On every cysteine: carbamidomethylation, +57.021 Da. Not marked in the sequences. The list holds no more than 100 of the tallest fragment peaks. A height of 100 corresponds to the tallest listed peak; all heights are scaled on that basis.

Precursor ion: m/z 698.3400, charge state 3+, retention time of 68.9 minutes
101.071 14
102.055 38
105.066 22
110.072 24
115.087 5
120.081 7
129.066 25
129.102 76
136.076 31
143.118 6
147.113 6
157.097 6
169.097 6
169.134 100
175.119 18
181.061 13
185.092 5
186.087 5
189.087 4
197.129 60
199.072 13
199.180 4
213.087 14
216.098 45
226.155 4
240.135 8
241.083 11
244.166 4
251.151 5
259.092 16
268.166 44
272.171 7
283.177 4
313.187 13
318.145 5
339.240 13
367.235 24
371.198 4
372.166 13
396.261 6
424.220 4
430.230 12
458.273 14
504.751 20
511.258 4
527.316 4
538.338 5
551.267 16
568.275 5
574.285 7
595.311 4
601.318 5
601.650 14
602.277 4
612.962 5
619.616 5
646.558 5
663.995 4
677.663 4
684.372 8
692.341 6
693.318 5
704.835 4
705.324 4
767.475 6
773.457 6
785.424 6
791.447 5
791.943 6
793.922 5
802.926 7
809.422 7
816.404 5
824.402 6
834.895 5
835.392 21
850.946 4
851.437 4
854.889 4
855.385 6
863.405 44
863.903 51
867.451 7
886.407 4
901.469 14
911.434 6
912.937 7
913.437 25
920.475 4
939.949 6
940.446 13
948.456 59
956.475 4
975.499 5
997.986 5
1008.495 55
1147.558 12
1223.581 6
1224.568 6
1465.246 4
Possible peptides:
1. PVAVGPYGQSQPSCFDRVK isolated at M+1: probable, 85%
2. PVAVGPYGQSQ[Deamidated]PSCFDRVK: outside chance, 5%
PTMs: only the fixed ones | Matched intensity: 56% | Bonds covered: 12 of 18 | Protein: Reactive oxygen species modulator 1 (ROMO1, P60602) | Position in protein: 2-20 | Protein's organism: Homo sapiens | Precursor neutral mass: 2091.998 Da (M+1 peak) | Residues whose order the peaks leave open: P6-Y7, G8-Q9, C14-V18
What each peak is (first sequence): 147.113 y1, 824.402 y6, 911.434 y7, 1008.495 y8, 504.751 y8++, 1223.581 y10, 704.835 y12++, 834.895 y14++, 863.405 y15++, 912.937 y16++, 948.456 y17++, 997.986 y18++, 197.129 b2, 268.166 b3, 367.235 b4, 684.372 b7, 956.475 b10, 129.102 y1-H2O, 854.889 y15-NH3++, 939.949 y17-NH3++, 851.437 b9-H2O, 169.134 a2, 339.240 a4, 692.341 prec-NH3+++, 318.145 internal GPY, 101.071 imm(Q), 120.081 imm(F), 136.076 imm(Y), 835.392 y14++ M+1, 855.385 y15-NH3++ M+1, 863.903 y15++ M+1, 913.437 y16++ M+1, 940.446 y17-NH3++ M+1

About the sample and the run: Sample: Homo sapiens. Sample conditions: strain: K562; material: nuclear fraction; extract: total protein; method: nanoLC-MS/MS Q Exactive Plus, data-dependent. The protein sample was treated with trypsin for digestion. Which fragmentation method? HCD.